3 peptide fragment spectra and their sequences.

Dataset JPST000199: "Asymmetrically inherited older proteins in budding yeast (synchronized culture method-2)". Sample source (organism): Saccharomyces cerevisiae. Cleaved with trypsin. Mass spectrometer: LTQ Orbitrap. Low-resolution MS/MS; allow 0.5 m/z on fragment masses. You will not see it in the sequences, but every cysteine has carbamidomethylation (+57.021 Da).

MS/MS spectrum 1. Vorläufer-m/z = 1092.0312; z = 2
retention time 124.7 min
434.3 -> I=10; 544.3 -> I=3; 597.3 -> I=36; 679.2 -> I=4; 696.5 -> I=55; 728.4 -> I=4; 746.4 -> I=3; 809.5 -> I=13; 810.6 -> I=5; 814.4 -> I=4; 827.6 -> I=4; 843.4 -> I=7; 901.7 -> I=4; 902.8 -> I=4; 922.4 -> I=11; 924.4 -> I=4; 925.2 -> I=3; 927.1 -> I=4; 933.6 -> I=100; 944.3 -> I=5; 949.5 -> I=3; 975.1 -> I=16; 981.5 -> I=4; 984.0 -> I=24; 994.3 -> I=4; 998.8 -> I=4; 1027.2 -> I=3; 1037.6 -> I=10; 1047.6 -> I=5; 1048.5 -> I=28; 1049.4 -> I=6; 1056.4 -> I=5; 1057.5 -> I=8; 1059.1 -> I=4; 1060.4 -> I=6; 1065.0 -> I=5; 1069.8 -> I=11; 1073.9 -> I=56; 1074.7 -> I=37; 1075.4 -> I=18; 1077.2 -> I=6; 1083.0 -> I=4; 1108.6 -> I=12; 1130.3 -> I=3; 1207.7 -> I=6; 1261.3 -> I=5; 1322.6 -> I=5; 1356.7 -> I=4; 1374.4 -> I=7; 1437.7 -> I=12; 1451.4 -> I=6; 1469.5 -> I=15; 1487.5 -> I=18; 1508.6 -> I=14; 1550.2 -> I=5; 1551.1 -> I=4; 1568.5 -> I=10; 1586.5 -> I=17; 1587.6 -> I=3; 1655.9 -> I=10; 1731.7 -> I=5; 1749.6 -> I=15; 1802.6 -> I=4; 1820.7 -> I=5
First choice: DTTPLM(ox)ADDVADLIVYATSR
Confidence: 0.98
Precursor error: +0.7 ppm; Intensity explained: 65%
What each peak is:
933.6 y17++
696.5 y6+
597.3 y5+
984.0 y18++
1075.4 b10+
1487.5 b14+
1586.5 b15+
975.1 y18-H2O++
1749.6 b16+
1469.5 b14-H2O+
1508.6 y14+
809.5 y7+
1437.7 y13+
1108.6 y10+
922.4 y8+
434.3 y4+
1655.9 y15+
1037.6 y9+
1057.5 b10-H2O+
1374.4 b13+
843.4 b8-H2O+
1207.7 y11+
1820.7 b17+
1731.7 b16-H2O+
810.6 y7+ 13C
1322.6 y12+
1356.7 b13-H2O+
1083.0 precursor-H2O++
679.2 y6-NH3+
728.4 b7-H2O+
1587.6 b15+ 13C
746.4 b7+

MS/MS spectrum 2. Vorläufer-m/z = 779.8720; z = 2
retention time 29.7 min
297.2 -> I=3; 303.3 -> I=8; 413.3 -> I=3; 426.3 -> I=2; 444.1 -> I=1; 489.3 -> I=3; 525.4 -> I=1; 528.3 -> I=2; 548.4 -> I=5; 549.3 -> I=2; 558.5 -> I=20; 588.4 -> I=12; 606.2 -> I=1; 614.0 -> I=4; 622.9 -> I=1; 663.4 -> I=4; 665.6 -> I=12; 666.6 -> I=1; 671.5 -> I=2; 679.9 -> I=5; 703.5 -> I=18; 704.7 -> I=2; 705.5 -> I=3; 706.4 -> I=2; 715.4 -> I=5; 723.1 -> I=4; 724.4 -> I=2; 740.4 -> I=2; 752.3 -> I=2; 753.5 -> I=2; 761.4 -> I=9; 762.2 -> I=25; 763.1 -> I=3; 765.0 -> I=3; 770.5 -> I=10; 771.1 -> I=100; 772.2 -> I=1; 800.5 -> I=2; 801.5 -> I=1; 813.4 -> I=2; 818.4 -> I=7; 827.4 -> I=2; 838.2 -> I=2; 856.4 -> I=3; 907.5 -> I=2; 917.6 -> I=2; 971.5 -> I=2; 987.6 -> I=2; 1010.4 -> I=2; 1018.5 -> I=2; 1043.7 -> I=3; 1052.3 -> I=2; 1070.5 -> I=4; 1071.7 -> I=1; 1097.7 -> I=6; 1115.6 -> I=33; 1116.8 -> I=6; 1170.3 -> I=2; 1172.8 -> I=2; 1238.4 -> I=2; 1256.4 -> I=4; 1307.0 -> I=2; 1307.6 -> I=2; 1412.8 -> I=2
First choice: EANEPTVDDVADRK
Confidence: 0.99
Precursor error: +1.5 ppm; Intensity explained: 63%
What each peak is:
771.1 precursor-H2O++
1115.6 y10+
558.5 y10++
703.5 y6+
588.4 y5+
303.3 y2+
818.4 y7+
1097.7 y10-H2O+
1116.8 y10+ 13C
715.4 y13++
679.9 y12++
1070.5 b10+
297.2 b3-H2O+
489.3 y4+
856.4 b8+
1052.3 b10-H2O+
971.5 b9+
426.3 b4-H2O+
917.6 y8+
704.7 y6+ 13C

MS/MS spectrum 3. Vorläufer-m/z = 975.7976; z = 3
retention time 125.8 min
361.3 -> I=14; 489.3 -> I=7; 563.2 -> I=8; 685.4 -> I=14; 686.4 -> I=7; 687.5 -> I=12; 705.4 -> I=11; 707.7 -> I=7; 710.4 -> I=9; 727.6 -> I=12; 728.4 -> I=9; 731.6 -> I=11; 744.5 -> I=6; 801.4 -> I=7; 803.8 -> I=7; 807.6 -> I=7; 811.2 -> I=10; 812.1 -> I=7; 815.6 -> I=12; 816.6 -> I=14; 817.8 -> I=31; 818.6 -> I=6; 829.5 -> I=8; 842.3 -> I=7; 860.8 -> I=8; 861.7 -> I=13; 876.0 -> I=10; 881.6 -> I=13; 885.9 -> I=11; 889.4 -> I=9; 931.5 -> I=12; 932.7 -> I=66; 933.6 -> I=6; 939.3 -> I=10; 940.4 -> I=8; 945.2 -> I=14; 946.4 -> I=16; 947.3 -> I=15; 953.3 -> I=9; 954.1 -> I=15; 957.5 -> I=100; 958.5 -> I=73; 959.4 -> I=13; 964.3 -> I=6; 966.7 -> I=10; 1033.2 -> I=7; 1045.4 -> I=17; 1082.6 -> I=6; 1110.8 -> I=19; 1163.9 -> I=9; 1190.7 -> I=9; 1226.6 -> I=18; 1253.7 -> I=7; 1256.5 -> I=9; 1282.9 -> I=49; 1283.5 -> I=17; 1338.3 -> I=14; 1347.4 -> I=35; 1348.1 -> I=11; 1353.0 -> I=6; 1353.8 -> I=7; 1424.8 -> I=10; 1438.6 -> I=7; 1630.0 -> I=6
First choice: ELLNEYGFDGDNAPIIMGSALCALEGR
Confidence: 0.90
Precursor error: +0.9 ppm; Intensity explained: 20%
What each peak is:
1282.9 b24++
1347.4 b25++
1226.6 b23++
361.3 y3+
881.6 b16++
705.4 y6+
966.7 b18-H2O++ or b8+
889.4 y8+
1163.9 y22++
1253.7 b11+
1438.6 b13+
1082.6 y21++